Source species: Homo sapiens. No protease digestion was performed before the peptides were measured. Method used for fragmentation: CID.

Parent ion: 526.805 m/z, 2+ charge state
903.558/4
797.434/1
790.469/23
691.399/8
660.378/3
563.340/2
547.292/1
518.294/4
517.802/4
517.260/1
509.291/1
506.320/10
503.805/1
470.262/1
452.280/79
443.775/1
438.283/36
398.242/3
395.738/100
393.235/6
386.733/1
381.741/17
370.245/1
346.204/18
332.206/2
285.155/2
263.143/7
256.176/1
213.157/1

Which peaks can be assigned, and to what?
256.176: b2 | 263.143: y2 | 285.155: GQV internal | 346.204: b6++ | 386.733: b7-H2O++ | 393.235: b3 | 395.738: b7++ | 398.242: IGQV internal | 452.280: b8++ | 506.320: b4 | 517.802: precursor-H2O++ | 518.294: precursor-NH3++ | 547.292: y5 | 563.340: b5 | 660.378: y6 | 691.399: b6 | 790.469: b7 | 797.434: y7 | 903.558: b8

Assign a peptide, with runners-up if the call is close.
RVHIGQVIM
Conf.: 99%